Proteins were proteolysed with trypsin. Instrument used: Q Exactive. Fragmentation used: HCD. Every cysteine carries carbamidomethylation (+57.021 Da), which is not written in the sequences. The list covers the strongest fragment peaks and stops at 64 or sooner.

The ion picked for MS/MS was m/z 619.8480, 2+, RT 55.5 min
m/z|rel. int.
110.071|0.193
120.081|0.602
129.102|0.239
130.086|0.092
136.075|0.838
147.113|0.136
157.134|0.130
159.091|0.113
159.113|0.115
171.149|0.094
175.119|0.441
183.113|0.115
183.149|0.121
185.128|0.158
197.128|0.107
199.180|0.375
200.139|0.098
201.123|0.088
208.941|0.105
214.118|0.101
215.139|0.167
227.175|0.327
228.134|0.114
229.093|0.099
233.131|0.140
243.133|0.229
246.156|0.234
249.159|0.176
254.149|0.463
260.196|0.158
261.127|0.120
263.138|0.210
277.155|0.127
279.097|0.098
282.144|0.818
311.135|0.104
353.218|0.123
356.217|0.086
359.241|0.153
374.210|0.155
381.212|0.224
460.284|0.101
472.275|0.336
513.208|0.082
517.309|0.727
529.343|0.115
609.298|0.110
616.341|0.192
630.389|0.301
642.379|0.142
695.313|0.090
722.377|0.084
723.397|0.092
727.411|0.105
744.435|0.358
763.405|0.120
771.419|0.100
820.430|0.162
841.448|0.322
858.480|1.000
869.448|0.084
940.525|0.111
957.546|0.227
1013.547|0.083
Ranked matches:
  AD[-18.0106]LVNNLGTIAR 85%
Modified residues: dehydration on D2 | Precursor error: +2.9 ppm | Share of listed intensity explained: 50% | Stretches of unproven order: A1-L3
Ion assignments:
157.134  internal IA-CO
175.119  y1
185.128  internal IA
197.128  internal TI-H2O
200.139  internal NL-CO
214.118  internal VN
215.139  internal TI
228.134  internal NL
229.093  internal NN
246.156  y2
254.149  a3
282.144  b3
353.218  a4
359.241  y3
381.212  b4
460.284  y4
517.309  y5
609.298  b6
630.389  y6
722.377  b7
727.411  y7-NH3
744.435  y7
841.448  y8-NH3
858.480  y8
940.525  y9-NH3
957.546  y9